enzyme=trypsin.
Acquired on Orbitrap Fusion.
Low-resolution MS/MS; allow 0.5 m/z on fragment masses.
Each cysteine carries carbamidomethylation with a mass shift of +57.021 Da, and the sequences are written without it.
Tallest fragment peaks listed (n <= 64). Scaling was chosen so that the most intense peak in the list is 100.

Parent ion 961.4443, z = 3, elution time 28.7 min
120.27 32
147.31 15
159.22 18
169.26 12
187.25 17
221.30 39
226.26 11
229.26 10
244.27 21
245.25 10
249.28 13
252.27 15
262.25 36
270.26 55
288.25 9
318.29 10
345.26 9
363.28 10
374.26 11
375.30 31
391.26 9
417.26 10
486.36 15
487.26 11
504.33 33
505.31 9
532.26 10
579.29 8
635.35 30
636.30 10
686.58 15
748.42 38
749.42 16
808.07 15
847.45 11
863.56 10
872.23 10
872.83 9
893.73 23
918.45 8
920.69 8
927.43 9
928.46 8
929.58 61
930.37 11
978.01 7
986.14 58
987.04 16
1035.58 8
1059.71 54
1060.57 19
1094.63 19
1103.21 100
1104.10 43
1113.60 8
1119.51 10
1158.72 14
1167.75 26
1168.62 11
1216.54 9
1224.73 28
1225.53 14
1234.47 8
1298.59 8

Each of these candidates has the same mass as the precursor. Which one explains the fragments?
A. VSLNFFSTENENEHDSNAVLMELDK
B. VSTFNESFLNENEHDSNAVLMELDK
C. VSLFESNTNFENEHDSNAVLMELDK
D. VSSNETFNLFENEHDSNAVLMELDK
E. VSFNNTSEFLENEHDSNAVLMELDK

B - VSTFNESFLNENEHDSNAVLMELDK. Ion types: b and y; matched: 18 for A, 24 for B, 17 for C, 18 for D and 18 for E.

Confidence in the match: firm
Peak annotations: 1103.21 [y19++], 929.58 [y16++], 986.14 [y17++], 270.26 [b3-H2O+], 1059.71 [y18++], 748.42 [y6+], 262.25 [y2+], 504.33 [y4+], 120.27 [Imm-F], 375.30 [y3+], 635.35 [y5+], 1224.73 [y21++], 1167.75 [y20++], 159.22 [a2+], 187.25 [b2+], 749.42 [y6+ 13C], 486.36 [y4-H2O+], 147.31 [y1+], 686.58 [y12++], 808.07 [y14++], 1158.72 [y20-H2O++], 169.26 [b2-H2O+], 847.45 [y7+], 532.26 [b5-NH3+], 863.56 [y15-H2O++], 318.29 [y5++], 417.26 [b4-H2O+], 1119.51 [y10+], 636.30 [y5+ 13C], 288.25 [b3+], 505.31 [y4+ 13C], 1234.47 [y11+], 920.69 [y16-H2O++], 918.45 [y8+]